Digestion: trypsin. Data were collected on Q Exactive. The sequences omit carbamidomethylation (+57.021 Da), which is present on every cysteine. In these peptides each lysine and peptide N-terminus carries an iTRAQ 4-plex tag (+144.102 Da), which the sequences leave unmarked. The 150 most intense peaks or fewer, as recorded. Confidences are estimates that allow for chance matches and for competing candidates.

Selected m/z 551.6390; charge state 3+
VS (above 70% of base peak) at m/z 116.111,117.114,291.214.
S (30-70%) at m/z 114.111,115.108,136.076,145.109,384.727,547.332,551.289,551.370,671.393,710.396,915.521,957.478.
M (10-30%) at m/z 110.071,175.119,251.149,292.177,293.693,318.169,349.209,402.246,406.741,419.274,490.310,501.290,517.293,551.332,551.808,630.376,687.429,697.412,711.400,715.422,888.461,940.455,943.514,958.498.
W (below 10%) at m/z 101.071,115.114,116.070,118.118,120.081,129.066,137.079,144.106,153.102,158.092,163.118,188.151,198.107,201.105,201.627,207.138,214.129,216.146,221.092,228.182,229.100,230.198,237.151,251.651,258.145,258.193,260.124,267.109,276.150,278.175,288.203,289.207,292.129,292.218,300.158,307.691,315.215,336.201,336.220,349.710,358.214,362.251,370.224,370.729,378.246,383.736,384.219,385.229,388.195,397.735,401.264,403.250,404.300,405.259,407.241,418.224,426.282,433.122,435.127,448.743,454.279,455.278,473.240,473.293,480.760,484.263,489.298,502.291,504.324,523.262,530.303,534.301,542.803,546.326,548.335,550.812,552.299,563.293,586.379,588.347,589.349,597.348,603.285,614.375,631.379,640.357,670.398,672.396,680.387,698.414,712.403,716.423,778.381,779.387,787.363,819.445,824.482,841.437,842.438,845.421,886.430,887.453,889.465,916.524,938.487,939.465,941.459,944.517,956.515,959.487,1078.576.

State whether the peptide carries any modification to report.
None to report.

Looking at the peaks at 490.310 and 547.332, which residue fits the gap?
Gap of 57.022 observed, consistent with residue mass 57.021 for glycine (G).

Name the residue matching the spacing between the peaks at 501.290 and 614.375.
That is a gap of 113.085, so it matches leucine or isoleucine (L/I) (residue mass 113.084).

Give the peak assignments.
- 117.114: reporter
- 291.214: y1
- 116.111: reporter
- 115.108: reporter
- 114.111: reporter
- 547.332: y4
- 136.076: Y immonium
- 915.521: a7
- 710.396: y5
- 145.109: tag ion
- 697.412: b5-H2O
- 406.741: b6^2
- 402.246: y2-NH3
- 943.514: b7
- 251.149: b3^2
- 349.209: b5-H2O^2
- 715.422: b5
- 490.310: y3
- 501.290: b3
- 419.274: y2
- 711.400: y5 isotope
- 687.429: a5
- 201.105: internal-PM-CO
- 614.375: b4
- 916.524: a7 isotope
- 841.437: y6
- 401.264: y2-H2O
- 229.100: internal-PM
- 358.214: b5^2
- 548.335: y4 isotope
- 292.218: y1 isotope
- 221.092: internal-YG
- 698.414: b5-H2O isotope
- 484.263: b3-NH3
- 407.241: b6^2 isotope
- 397.735: b6-H2O^2
- 944.517: b7 isotope
- 101.071: Q immonium
- 938.487: y7
- 530.303: y4-NH3
- 473.293: a3
- 115.114: reporter
- 118.118: reporter isotope
- 712.403: y5 2nd isotope
- 597.348: b4-NH3
- 586.379: a4
- 349.710: b5-H2O^2 isotope
- 251.651: b3^2 isotope
- 137.079: Y immonium isotope
- 307.691: b4^2
- 716.423: b5 isotope
- 129.066: internal-GA
- 502.291: b3 isotope
- 403.250: y2-NH3 isotope
- 842.438: y6 isotope
- 201.627: y2-NH3^2
- 292.129: internal-YGA

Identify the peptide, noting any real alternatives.
RAEITPMYGAQK
P(correct): 0.99

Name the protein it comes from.
Growth hormone-inducible transmembrane protein (Ghitm, Q91VC9), residues 302 to 313.

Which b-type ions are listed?
b3, b4, b5, b6 and b7.